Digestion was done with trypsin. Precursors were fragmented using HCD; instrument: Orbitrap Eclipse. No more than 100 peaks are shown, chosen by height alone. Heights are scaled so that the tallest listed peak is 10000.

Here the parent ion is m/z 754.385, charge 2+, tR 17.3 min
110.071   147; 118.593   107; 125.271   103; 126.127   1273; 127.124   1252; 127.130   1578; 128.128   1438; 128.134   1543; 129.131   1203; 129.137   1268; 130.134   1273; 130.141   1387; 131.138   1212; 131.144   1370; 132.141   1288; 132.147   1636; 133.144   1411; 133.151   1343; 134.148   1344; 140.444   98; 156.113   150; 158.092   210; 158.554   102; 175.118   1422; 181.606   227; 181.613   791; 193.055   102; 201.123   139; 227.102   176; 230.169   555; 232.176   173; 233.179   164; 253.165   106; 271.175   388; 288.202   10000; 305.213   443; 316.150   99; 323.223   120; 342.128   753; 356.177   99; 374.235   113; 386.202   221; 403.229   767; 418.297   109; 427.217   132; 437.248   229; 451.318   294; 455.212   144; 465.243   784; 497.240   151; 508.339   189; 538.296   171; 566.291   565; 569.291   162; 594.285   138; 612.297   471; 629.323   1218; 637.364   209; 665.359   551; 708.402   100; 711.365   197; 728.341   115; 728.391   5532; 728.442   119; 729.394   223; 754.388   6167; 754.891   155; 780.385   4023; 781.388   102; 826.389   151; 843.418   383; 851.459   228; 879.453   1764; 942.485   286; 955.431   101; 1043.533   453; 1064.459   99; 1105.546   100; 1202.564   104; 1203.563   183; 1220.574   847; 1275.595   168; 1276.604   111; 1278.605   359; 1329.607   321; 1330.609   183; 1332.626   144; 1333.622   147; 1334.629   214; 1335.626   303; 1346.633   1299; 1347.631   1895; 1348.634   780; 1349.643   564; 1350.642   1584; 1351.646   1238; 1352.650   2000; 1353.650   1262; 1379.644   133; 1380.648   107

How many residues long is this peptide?
10 residues in total.

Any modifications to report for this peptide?
Yes - a TMTpro tag on the N-terminus and carbamidomethylation on C1.

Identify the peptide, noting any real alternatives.
[TMTpro]-C[Carbamidomethyl]TVDVPEDLR
Estimated confidence: strong

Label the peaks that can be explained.
m/z 175.12: y1
m/z 288.20: y2
m/z 403.23: y3
m/z 629.32: y5
m/z 728.39: y6
m/z 843.42: y7
m/z 942.49: y8
m/z 1043.53: y9
m/z 465.24: b1
m/z 566.29: b2
m/z 665.36: b3
m/z 780.39: b4
m/z 879.45: b5
m/z 1105.55: b7
m/z 1220.57: b8
m/z 158.09: y1-NH3
m/z 271.18: y2-NH3
m/z 386.20: y3-NH3
m/z 612.30: y5-NH3
m/z 711.37: y6-NH3
m/z 826.39: y7-NH3
m/z 1202.56: b8-H2O
m/z 437.25: a1
m/z 538.30: a2
m/z 637.36: a3
m/z 851.46: a5
m/z 754.39: p 2+
m/z 201.12: internal TV
m/z 227.10: internal PE
m/z 316.15: internal TVD
m/z 342.13: internal PED
m/z 455.21: internal PEDL
m/z 305.21: whole tag
m/z 126.13: reporter
m/z 127.12: reporter
m/z 127.13: reporter
m/z 128.13: reporter
m/z 128.13: reporter
m/z 129.13: reporter
m/z 129.14: reporter
m/z 130.13: reporter
m/z 130.14: reporter
m/z 131.14: reporter
m/z 131.14: reporter
m/z 132.14: reporter
m/z 132.15: reporter
m/z 133.14: reporter
m/z 133.15: reporter
m/z 134.15: reporter
m/z 729.39: y6 iso1
m/z 754.89: p 2+ iso1
m/z 781.39: b4 iso1

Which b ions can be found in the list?
b1, b2, b3, b4, b5, b7 and b8.

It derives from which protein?
RNA-binding protein FXR1 (FXR1, P51114), residues 129 to 138.

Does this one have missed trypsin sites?
None present.

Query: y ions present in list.
y1, y2, y3, y5, y6, y7, y8 and y9.